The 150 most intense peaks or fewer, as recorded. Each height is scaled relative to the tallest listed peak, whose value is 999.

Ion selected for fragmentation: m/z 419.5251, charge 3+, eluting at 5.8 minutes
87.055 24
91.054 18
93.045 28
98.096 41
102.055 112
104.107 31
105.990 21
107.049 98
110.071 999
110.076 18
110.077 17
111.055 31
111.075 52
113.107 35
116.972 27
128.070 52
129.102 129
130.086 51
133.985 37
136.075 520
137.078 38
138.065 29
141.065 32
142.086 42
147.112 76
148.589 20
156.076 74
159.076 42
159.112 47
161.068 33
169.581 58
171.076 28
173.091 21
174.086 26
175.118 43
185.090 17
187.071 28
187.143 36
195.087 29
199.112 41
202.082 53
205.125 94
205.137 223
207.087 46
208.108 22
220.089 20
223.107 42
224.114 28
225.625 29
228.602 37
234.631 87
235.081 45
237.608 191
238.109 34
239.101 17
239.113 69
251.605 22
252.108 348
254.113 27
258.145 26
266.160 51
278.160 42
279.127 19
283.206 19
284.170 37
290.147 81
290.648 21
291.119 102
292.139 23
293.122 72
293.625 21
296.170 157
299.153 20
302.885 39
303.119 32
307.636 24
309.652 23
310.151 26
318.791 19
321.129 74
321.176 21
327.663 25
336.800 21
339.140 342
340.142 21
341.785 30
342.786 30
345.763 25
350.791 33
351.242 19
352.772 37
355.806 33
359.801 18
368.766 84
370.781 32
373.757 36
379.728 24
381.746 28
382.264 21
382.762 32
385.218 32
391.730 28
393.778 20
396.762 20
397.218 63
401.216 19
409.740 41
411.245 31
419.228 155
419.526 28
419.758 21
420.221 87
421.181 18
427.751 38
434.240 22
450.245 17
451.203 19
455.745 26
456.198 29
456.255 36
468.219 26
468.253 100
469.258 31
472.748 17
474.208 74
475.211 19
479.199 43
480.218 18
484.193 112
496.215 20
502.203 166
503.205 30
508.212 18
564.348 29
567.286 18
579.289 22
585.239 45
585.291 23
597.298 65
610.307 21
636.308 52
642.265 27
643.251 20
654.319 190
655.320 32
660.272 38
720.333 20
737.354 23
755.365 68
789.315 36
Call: TSAEIDGDFSSK, probability 85%
PTMs: none; Chemical formula: C52H81N13O23; Matched intensity: 9%; Backbone bonds with an ion: 4 of 11; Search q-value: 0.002; Residues whose order the peaks leave open: T1-G7
Annotation:
147.112  y1
321.176  y3
468.253  y4
234.631  y4^2+
292.139  y5^2+
789.315  b8
129.102  y1-18
130.086  y1-17
225.625  y4-18^2+
171.076  b2-18
419.526  parent^3+
102.055  imm. E
469.258  y4 isotope

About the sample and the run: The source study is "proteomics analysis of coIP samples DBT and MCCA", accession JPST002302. Derived from Mus musculus. Sample conditions: treatment: anti-DBT antibody pull-down. Proteins were digested with trypsin. The peptide ions were fragmented by HCD; the mass spectrometer was Q Exactive.